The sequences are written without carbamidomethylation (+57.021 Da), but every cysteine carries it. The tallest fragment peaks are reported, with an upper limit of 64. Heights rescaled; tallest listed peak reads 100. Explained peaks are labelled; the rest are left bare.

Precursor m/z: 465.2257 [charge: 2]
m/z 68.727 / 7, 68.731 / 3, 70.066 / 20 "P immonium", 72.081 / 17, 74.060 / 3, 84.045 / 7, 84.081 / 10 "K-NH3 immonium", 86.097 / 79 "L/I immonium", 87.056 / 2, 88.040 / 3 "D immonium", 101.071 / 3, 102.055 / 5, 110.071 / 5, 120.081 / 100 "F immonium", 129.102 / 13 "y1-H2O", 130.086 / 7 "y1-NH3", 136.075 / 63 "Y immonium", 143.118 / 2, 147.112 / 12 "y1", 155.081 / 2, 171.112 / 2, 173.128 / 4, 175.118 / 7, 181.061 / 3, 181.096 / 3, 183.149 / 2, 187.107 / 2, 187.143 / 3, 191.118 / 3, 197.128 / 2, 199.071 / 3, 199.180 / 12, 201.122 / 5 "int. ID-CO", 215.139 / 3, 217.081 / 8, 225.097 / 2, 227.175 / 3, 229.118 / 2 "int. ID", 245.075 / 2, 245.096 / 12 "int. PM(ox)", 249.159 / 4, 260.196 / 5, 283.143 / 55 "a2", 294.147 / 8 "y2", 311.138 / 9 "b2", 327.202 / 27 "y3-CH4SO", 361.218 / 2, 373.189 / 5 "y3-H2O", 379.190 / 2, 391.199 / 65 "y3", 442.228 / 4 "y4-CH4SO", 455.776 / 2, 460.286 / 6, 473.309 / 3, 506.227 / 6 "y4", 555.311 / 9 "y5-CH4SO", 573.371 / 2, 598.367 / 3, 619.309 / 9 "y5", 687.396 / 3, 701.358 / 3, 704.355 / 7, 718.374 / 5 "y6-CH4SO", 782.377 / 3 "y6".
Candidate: FYIDPM(ox)K
Chance of being right: 0.99
Lower-ranked matches: -
Mods: oxidation on M6; Formula: C44H64N8O12S; Precursor mass error: +0.4 ppm; Protein match: H/ACA ribonucleoprotein complex subunit 1 (gar1, Q7ZVE0); Protein's organism: Danio rerio; Observed mass: 928.437 Da

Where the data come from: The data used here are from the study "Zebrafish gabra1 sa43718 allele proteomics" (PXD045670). This one is from Danio rerio. Proteomics of whole brain homogenates from zebrafish larvae carrying the gabra1 sa43718 nonsense allele compared with wildtype siblings. Pools of nine brains per genotype with two biological replicates were analysed to find proteins with abnormal expression after loss of gabra1 function. The peptides result from digestion with trypsin. For these measurements the instrument was Q Exactive.